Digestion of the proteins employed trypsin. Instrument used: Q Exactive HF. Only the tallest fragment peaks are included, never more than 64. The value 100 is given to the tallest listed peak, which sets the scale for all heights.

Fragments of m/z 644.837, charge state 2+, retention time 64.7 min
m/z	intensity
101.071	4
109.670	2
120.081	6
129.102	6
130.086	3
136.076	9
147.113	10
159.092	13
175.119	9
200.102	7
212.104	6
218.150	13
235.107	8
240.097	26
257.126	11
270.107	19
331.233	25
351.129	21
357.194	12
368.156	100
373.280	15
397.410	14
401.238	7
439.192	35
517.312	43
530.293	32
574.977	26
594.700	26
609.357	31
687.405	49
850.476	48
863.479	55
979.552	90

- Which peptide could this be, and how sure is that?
  [-17.0265]-QQQAYAVWLAK
Estimated confidence: confident

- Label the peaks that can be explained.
  101.071: Q immonium
129.102: y1-H2O+
130.086: y1-NH3+
136.076: Y immonium
147.113: y1+
159.092: W immonium
200.102: internal-QA
212.104: a2+
218.150: y2+
235.107: internal-AY
240.097: b2+
257.126: internal-QQ
331.233: y3+
351.129: b3-NH3+
357.194: internal-AVW
368.156: b3+
439.192: b4+
517.312: y4+
850.476: y7+

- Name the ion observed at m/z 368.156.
  The ion observed at m/z 368.156 is b3+. It represents the first 3 residues (QQQ), charge 1+.

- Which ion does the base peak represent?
  At m/z 368.156 the ion is b3+, which denotes the first 3 residues (QQQ), charge 1+.